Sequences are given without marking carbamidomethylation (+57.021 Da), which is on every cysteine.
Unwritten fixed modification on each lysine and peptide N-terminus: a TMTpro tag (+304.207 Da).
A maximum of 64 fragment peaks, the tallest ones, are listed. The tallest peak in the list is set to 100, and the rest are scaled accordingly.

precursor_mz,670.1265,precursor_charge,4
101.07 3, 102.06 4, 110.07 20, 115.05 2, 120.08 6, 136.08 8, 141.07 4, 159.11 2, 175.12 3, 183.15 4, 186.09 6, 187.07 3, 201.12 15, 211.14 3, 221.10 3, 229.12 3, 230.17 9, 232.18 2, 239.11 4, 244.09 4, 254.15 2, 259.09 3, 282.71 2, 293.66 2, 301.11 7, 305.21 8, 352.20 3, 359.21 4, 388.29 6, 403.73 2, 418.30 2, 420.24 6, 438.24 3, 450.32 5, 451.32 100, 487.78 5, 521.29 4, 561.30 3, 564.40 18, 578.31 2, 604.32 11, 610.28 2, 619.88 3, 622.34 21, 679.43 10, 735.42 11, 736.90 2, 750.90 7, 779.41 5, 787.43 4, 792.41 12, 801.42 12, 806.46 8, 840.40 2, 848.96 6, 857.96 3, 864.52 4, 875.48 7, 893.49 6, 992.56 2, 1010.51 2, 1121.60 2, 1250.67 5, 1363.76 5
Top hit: DTTLASVEELHTLVGGADIK
ID confidence: 99%
PTMs: only the fixed ones; Theoretical neutral mass: 2676.4831 Da; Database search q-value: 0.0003; Measured neutral mass: 2676.477 Da; Order not shown by the fragments: E9-H11, G15-A17
Peak assignments:
| m/z | ion |
|---|---|
| 102.06 | Imm-E |
| 110.07 | Imm-H |
| 115.05 | internal-GG |
| 186.09 | internal-GGA |
| 187.07 | internal-AD |
| 201.12 | internal-VE-28 |
| 221.10 | internal-HT-18 |
| 229.12 | internal-VE |
| 239.11 | internal-HT |
| 244.09 | internal-GAD |
| 259.09 | internal-EE |
| 282.71 | y(2)^2 |
| 301.11 | internal-GGAD |
| 305.21 | tag ion |
| 352.20 | internal-LHT |
| 420.24 | b(1) |
| 451.32 | y(1) |
| 521.29 | b(2) |
| 564.40 | y(2) |
| 604.32 | b(3)-18 |
| 622.34 | b(3) |
| 679.43 | y(3) |
| 735.42 | b(4) |
| 750.90 | b(11)^2 |
| 792.41 | b(12)-18^2 |
| 801.42 | b(12)^2 |
| 806.46 | b(5) |
| 848.96 | b(13)-18^2 |
| 857.96 | b(13)^2 |
| 864.52 | y(6) |
| 875.48 | b(6)-18 |
| 893.49 | b(6) |
| 992.56 | b(7) |
| 1121.60 | b(8) |

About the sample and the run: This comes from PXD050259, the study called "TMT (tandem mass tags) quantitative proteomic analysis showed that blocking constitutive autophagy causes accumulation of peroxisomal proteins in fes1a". The sample is from Arabidopsis thaliana. The study asks how autophagy contributes to acquired thermotolerance in Arabidopsis lacking the HSP70 co-chaperone FES1a. atg7 and atg7 fes1a seedlings were heat-acclimated, exposed to lethal heat stress and allowed to recover for 24 h, with unstressed seedlings as controls, in three biological replicates. Proteomes were compared by TMT quantitative proteomics. Sample conditions: material: seedlings; medium: MS solid medium. Digestion was done with trypsin. The spectra come from Q Exactive HF, and fragmentation was by HCD.